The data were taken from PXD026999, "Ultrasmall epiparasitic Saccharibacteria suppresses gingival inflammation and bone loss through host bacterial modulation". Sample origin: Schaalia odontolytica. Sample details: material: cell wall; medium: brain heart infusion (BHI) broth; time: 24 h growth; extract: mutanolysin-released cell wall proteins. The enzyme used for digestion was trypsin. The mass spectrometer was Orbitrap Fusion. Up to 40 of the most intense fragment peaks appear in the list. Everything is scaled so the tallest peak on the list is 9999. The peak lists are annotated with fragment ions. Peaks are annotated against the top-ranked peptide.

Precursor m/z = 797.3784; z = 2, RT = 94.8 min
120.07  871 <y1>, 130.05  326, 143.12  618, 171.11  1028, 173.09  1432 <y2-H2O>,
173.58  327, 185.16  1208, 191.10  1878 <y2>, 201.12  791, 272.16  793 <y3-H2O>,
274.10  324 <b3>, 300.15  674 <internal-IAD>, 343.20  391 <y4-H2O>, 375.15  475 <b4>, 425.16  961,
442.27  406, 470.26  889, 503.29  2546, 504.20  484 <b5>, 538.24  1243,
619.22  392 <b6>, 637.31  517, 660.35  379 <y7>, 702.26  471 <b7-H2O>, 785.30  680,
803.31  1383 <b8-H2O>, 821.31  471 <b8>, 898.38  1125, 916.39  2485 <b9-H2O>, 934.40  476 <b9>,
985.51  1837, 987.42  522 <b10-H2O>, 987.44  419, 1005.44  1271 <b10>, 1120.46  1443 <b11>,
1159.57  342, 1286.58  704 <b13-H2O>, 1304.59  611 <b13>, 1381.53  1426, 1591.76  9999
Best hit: SGETEDTTIADLAVAT
Confidence in the match: 99%
PTMs: none
Formula: C65H108N16O30
Calculated mass: 1592.7417 Da
Error: +0.3 ppm
Intensity explained: 40%
Bond coverage: 11 of 15
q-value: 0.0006
Protein: Enolase (eno, A0A2X0U5Q7)
Protein positions: 386-401
Species: Schaalia odontolytica
Measured neutral mass: 1592.742 Da
Peptide ends: one end was not made by the enzyme